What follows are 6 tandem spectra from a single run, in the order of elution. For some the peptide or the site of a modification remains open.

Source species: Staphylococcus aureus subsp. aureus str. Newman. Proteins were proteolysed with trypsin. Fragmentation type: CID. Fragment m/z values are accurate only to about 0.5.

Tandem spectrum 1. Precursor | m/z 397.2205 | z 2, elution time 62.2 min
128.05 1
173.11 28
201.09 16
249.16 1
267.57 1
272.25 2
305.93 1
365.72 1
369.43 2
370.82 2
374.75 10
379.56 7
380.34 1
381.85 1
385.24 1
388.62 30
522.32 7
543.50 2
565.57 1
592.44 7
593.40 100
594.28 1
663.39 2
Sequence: SIAGYFK(+8)
How sure: possible, 40%
Other possibilities: nothing close
Measured neutral mass: 792.426 Da
Fragment annotation: y5 at 593.40 | parent-H2O++ at 388.62 | a2 at 173.11 | b2 at 201.09 | y4 at 522.32 | b3 at 272.25 | y5 isotope at 594.28

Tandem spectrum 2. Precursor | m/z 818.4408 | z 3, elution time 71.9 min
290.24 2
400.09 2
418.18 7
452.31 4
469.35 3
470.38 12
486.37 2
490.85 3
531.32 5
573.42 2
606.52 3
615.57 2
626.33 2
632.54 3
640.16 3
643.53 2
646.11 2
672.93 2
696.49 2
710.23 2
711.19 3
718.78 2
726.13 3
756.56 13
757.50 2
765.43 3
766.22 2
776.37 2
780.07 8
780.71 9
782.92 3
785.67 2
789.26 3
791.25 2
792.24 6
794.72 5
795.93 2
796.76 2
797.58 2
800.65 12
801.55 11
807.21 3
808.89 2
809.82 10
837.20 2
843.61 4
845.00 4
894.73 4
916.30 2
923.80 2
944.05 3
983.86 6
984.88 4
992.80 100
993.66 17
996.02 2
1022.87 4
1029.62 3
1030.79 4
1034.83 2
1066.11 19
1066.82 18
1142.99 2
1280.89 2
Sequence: DAK(+8)FPVVQNVNAQGETDK(+8)EVIK(+8)
How sure: probable, 90%
Other possibilities: nothing close
Monoisotopic mass: 2452.3024 Da | Precursor mass error: -0.7 ppm | Measured neutral mass: 2452.301 Da
Fragment annotation: y18++ at 992.80 | y19++ at 1066.11 | y20+++ at 756.56 | b4 at 470.38 | y21+++ at 780.07 | b4-H2O at 452.31 | y16++ at 894.73 | b7 at 765.43 | y5 at 632.54 | y17++ at 944.05

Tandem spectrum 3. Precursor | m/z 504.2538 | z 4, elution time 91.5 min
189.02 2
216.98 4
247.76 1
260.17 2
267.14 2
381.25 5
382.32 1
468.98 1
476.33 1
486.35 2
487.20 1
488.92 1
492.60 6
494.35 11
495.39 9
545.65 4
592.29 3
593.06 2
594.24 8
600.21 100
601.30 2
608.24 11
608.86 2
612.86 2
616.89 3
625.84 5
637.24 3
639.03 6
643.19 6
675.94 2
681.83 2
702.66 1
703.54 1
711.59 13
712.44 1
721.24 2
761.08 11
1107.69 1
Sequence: (cam)-SEYHEQYLKDAVLSFK
How sure: possible, 40%
Other possibilities: SEYH(cam)EQYLKDAVLSFK [unlikely, 30%]
Too few site-determining ions to place the modification firmly.
Measured neutral mass: 2012.986 Da
Fragment annotation for the first candidate: b11++ at 711.59 | y4 at 494.35 | b12++ at 761.08 | y3 at 381.25 | y10++ at 592.29 | y3 isotope at 382.32

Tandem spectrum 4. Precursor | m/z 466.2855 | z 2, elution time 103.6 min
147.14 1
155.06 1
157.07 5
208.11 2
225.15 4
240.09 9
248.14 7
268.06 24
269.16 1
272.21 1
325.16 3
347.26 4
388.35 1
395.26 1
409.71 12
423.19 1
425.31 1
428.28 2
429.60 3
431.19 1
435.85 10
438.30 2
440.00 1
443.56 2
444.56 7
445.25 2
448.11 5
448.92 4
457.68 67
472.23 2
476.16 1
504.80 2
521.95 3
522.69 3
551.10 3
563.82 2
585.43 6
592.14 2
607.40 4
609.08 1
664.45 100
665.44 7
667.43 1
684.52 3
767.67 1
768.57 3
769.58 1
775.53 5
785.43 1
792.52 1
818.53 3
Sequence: (+26)-LQGFLVTK
How sure: probable, 85%
Other possibilities: nothing close
Monoisotopic mass: 930.5539 Da | Precursor mass error: +2.8 ppm | From protein: 5-methyltetrahydropteroyltriglutamate--homocysteine methyltransferase (metE, A6QE38) | Measured neutral mass: 930.556 Da
Fragment annotation: y6 at 664.45 | parent-H2O++ at 457.68 | b2 at 268.06 | a2 at 240.09 | y6 isotope at 665.44 | y2 at 248.14 | b5 at 585.43 | y7-NH3 at 775.53 | y5 at 607.40 | y3 at 347.26 | b6 at 684.52 | b3 at 325.16 | b7-NH3 at 768.57 | b4 at 472.23 | b7-NH3 isotope at 769.58

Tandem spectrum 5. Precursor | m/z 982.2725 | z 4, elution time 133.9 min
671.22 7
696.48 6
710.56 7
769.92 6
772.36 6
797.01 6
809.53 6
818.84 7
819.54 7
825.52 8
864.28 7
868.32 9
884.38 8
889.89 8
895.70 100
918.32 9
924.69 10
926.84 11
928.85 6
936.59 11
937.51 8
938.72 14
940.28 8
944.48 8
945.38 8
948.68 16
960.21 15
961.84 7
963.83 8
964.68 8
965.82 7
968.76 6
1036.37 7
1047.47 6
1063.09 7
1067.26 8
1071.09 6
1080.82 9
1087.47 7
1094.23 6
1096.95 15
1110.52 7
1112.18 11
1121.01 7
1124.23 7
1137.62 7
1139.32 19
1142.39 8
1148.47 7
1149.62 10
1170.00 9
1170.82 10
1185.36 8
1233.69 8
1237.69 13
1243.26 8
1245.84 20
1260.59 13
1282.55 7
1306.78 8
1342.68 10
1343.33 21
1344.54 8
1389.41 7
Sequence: LDGGAQRVPVATGSLTELTVVLEKQDVTVEQVNEAMK isolated at M+1
How sure: likely, 70%
Other possibilities: nothing close
Measured neutral mass: 3925.061 Da (M+1 peak)
Fragment annotation: y24-H2O++ at 1343.33 | y8 or y26-H2O+++ at 948.68 | b36+++ at 1260.59 | b32+++ at 1112.18 | b27+++ at 926.84 | y19++ or b22-H2O++ at 1080.82 | b27++ at 1389.41 | y7 at 819.54

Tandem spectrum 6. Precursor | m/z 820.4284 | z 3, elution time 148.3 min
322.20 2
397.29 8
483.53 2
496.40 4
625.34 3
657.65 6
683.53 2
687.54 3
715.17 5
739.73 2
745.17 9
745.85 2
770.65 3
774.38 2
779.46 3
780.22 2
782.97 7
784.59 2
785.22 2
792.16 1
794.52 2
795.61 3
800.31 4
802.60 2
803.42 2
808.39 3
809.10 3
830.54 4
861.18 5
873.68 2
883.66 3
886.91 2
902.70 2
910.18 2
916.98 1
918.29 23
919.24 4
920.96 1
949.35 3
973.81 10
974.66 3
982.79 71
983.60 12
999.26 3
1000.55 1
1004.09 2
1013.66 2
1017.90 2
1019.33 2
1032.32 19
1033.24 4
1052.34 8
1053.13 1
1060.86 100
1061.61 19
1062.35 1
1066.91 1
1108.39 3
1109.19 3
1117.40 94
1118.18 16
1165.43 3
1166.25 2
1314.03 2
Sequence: (+26)-LSLGVENYEDIERDIIQALDK
How sure: probable, 85%
Other possibilities: nothing close
Monoisotopic mass: 2458.2591 Da | Precursor mass error: +1.7 ppm | From protein: homocysteine desulfhydrase (NWMN_0351, A0A0H3KEB2) | Measured neutral mass: 2458.263 Da
Fragment annotation: y18++ at 1060.86 | y19++ at 1117.40 | y16++ at 982.79 | y15++ at 918.29 | y17++ at 1032.32 | y16-H2O++ at 973.81 | y19+++ at 745.17 | b4 at 397.29 | y11++ at 657.65 | y12++ at 715.17 | y14++ at 861.18 | b5 at 496.40 | b14++ at 830.54 | y6 at 687.54 | b6 at 625.34 | y13++ at 779.46 | b8 at 902.70 | b3-H2O at 322.20